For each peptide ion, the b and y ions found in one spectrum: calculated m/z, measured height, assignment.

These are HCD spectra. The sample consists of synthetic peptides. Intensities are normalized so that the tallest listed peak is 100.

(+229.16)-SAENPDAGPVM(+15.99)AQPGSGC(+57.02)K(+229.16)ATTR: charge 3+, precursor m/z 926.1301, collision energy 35
175.119,"8.3" <y1>
276.167,"2.8" <y2>
317.202,"11.1" <b1>
377.214,"2.8" <y3>
388.239,"9.7" <b2>
403.258,"2.8" <y5++>
448.251,"4.2" <y4>
511.784,"4.2" <y7++>
517.282,"27.8" <b3>
631.325,"56.9" <b4>
632.337,"48.6" <y10++>
696.367,"2.8" <y11++>
728.378,"4.2" <b5>
731.885,"4.2" <y12++>
843.405,"58.3" <b6>
903.464,"4.2" <y15++>
914.442,"37.5" <b7>
931.974,"4.2" <y16++>
967.493,"8.3" <y17++>
971.463,"65.3" <b8>
1022.561,"2.8" <y7>
1073.533,"4.2" <y19++>
1109.594,"5.6" <y8>
1130.554,"2.8" <y20++>
1166.615,"6.9" <y9>
1167.584,"18.1" <b10>
1263.668,"100.0" <y10>
1314.620,"2.8" <b11>
1385.657,"2.8" <b12>
1391.726,"6.9" <y11>
1462.763,"9.7" <y12>

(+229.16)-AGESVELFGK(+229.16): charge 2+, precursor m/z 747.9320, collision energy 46
301.207,"58.0" <b1>
358.229,"41.0" <b2>
376.276,"26.0" <y1>
433.297,"45.0" <y2>
487.271,"93.0" <b3>
574.303,"100.0" <b4>
580.366,"27.0" <y3>
673.372,"39.0" <b5>
693.450,"11.0" <y4>
802.414,"60.0" <b6>
822.492,"6.0" <y5>
915.498,"9.0" <b7>
921.561,"1.0" <y6>
1008.593,"1.0" <y7>
1062.567,"1.0" <b8>

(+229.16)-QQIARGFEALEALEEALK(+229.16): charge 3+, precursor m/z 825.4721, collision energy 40
120.081,"21.0" <imm(F)>
358.229,"25.0" <b1>
376.276,"98.0" <y1>
413.758,"7.0" <b5++>
442.269,"2.0" <b6++>
486.287,"20.0" <b2>
489.360,"52.0" <y2>
501.805,"7.0" <y7++>
515.803,"3.0" <b7++>
560.397,"56.0" <y3>
566.327,"18.0" <y8++>
580.325,"43.0" <b8++>
599.371,"20.0" <b3>
615.843,"37.0" <b9++>
658.387,"15.0" <y10++>
670.409,"16.0" <b4>
672.385,"35.0" <b10++>
689.440,"43.0" <y4>
722.908,"28.0" <y11++>
736.907,"100.0" <b11++>
772.425,"62.0" <b12++>
818.482,"43.0" <y5>
828.967,"20.0" <b13++>
883.531,"2.0" <b6>
893.488,"28.0" <b14++>
931.566,"16.0" <y6>
938.523,"2.0" <y15++>
958.010,"21.0" <b15++>
993.528,"8.0" <b16++>
995.065,"5.0" <y16++>
1002.603,"20.0" <y7>
1050.070,"3.0" <b17++>
1059.094,"4.0" <y17++>
1131.646,"16.0" <y8>
1159.642,"42.0" <b8>
1230.679,"8.0" <b9>
1244.730,"4.0" <y9>
1315.767,"14.0" <y10>
1343.763,"4.0" <b10>
1444.810,"6.0" <y11>
1472.806,"12.0" <b11>
1543.843,"4.0" <b12>

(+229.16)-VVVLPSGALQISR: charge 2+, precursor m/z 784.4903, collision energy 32
175.119,"16.0" <y1>
262.151,"2.0" <y2>
329.239,"58.0" <b1>
375.235,"2.0" <y3>
428.307,"50.0" <b2>
464.764,"2.0" <y9++>
503.294,"2.0" <y4>
527.375,"63.0" <b3>
616.378,"1.0" <y5>
640.460,"74.0" <b4>
737.512,"1.0" <b5>
744.436,"3.0" <y7>
824.544,"2.0" <b6>
831.468,"4.0" <y8>
881.566,"3.0" <b7>
928.521,"100.0" <y9>
952.603,"10.0" <b8>
1041.605,"38.0" <y10>
1065.687,"7.0" <b9>
1140.674,"37.0" <y11>
1193.745,"5.0" <b10>
1239.742,"51.0" <y12>
1306.830,"2.0" <b11>
1393.862,"5.0" <b12>

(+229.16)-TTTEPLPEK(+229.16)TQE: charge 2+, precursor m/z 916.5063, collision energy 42
276.119,"1.0" <y2>
331.218,"55.0" <b1>
432.266,"47.0" <b2>
533.313,"50.0" <b3>
662.356,"97.0" <b4>
728.427,"7.0" <b9++>
734.425,"34.0" <y4>
759.409,"48.0" <b5>
842.980,"2.0" <b11++>
863.467,"8.0" <y5>
872.493,"37.0" <b6>
960.520,"100.0" <y6>
1073.604,"9.0" <y7>
1098.588,"5.0" <b8>
1170.657,"24.0" <y8>
1299.699,"4.0" <y9>
1501.795,"2.0" <y11>

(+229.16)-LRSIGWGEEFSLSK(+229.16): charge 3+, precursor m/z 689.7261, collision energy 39
250.181,"7.0" <b2++>
288.700,"1.0" <y3++>
293.697,"7.0" <b3++>
343.254,"5.0" <b1>
350.239,"2.0" <b4++>
376.276,"36.0" <y1>
378.750,"6.0" <b5++>
463.308,"100.0" <y2>
471.790,"7.0" <b6++>
499.355,"3.0" <b2>
500.301,"13.0" <b7++>
564.822,"45.0" <b8++>
576.392,"36.0" <y3>
586.387,"2.0" <b3>
629.343,"62.0" <b9++>
663.424,"55.0" <y4>
699.471,"2.0" <b4>
702.877,"17.0" <b10++>
746.393,"14.0" <b11++>
756.493,"4.0" <b5>
802.935,"3.0" <b12++>
810.492,"19.0" <y5>
846.451,"2.0" <b13++>
939.535,"7.0" <y6>
942.572,"3.0" <b6>
999.594,"3.0" <b7>
1125.599,"2.0" <y8>
1128.636,"6.0" <b8>
1257.679,"5.0" <b9>

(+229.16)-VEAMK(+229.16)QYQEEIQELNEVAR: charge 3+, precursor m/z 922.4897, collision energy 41
175.119,"96.0" <y1>
246.156,"19.0" <y2>
329.239,"60.0" <b1>
345.224,"40.0" <y3>
458.281,"81.0" <b2>
474.267,"15.0" <y4>
509.312,"44.0" <b5++>
529.318,"61.0" <b3>
573.341,"61.0" <b6++>
588.310,"21.0" <y5>
654.873,"39.0" <b7++>
660.359,"38.0" <b4>
701.394,"50.0" <y6>
718.902,"42.0" <b8++>
783.424,"54.0" <b9++>
830.437,"24.0" <y7>
847.945,"100.0" <b10++>
904.487,"27.0" <b11++>
958.495,"31.0" <y8>
968.516,"23.0" <b12++>
1017.617,"5.0" <b5>
1033.037,"17.0" <b13++>
1053.555,"5.0" <y15++>
1071.579,"34.0" <y9>
1089.579,"2.0" <b14++>
1119.075,"3.0" <y16++>
1145.675,"8.0" <b6>
1146.601,"6.0" <b15++>
1154.594,"8.0" <y17++>
1200.622,"23.0" <y10>
1211.122,"2.0" <b16++>
1219.115,"4.0" <y18++>
1296.175,"4.0" <b18++>
1308.739,"3.0" <b7>
1329.664,"22.0" <y11>
1457.723,"12.0" <y12>
1620.786,"15.0" <y13>
1694.882,"2.0" <b10>
1748.845,"5.0" <y14>

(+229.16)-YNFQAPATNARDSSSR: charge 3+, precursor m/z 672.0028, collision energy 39
175.119,"59.0" <y1>
262.151,"7.0" <y2>
349.183,"7.0" <y3>
354.175,"3.0" <y6++>
389.694,"10.0" <y7++>
393.234,"39.0" <b1>
436.215,"98.0" <y4>
446.715,"6.0" <y8++>
497.239,"6.0" <y9++>
507.276,"100.0" <b2>
532.758,"2.0" <y10++>
551.242,"22.0" <y5>
581.284,"29.0" <y11++>
616.803,"19.0" <y12++>
654.345,"55.0" <b3>
680.832,"12.0" <y13++>
732.383,"4.0" <b11++>
778.380,"1.0" <y7>
782.403,"52.0" <b4>
789.897,"23.0" <b12++>
811.388,"25.0" <y15++>
833.413,"3.0" <b13++>
853.441,"44.0" <b5>
876.929,"3.0" <b14++>
892.423,"2.0" <y8>
920.445,"15.0" <b15++>
1021.530,"3.0" <b7>
1161.561,"4.0" <y11>
1232.598,"1.0" <y12>

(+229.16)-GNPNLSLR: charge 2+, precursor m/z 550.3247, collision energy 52
175.119,"62.0" <y1>
287.192,"27.0" <b1>
288.203,"9.0" <y2>
375.235,"7.0" <y3>
401.235,"100.0" <b2>
488.319,"3.0" <y4>
498.287,"9.0" <b3>
602.362,"2.0" <y5>
612.330,"36.0" <b4>
699.415,"7.0" <y6>
725.414,"2.0" <b5>
812.446,"1.0" <b6>

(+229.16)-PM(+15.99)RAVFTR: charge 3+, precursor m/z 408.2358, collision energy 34
175.119,"70.8" <y1>
212.121,"7.9" <y3++>
261.655,"3.4" <y4++>
276.167,"20.2" <y2>
315.683,"11.2" <b3++>
327.223,"3.4" <b1>
351.202,"3.4" <b4++>
375.224,"25.9" <y6++>
400.736,"9.0" <b5++>
423.235,"100.0" <y3>
474.270,"16.9" <b6++>
522.303,"43.8" <y4>
524.794,"11.2" <b7++>
593.341,"54.0" <y5>

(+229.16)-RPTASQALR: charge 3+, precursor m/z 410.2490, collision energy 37
175.119,"100.0" <y1>
193.639,"12.0" <b1++>
288.203,"9.0" <y2>
359.240,"31.0" <y3>
371.724,"15.0" <b5++>
386.271,"6.0" <b1>
435.753,"89.0" <b6++>
471.272,"38.0" <b7++>
487.299,"22.0" <y4>
527.814,"10.0" <b8++>
574.331,"43.0" <y5>
645.368,"22.0" <y6>
746.416,"9.0" <y7>
843.468,"25.0" <y8>
870.500,"10.0" <b6>

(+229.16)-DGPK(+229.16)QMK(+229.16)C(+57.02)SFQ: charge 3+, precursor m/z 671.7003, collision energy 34
147.076,"37.0" <y1>
294.145,"7.0" <y2>
345.197,"100.0" <b1>
402.219,"14.0" <b2>
428.768,"11.0" <b4++>
492.798,"21.0" <b5++>
499.271,"2.0" <b3>
541.208,"2.0" <y4>
558.318,"10.0" <b6++>
736.947,"4.0" <b7++>
757.915,"5.0" <y8++>
806.441,"10.0" <y9++>
816.962,"2.0" <b8++>
834.952,"57.0" <y10++>
860.478,"3.0" <b9++>
898.465,"10.0" <y5>
984.588,"2.0" <b5>
1029.506,"8.0" <y6>
1115.628,"2.0" <b6>
1157.564,"6.0" <y7>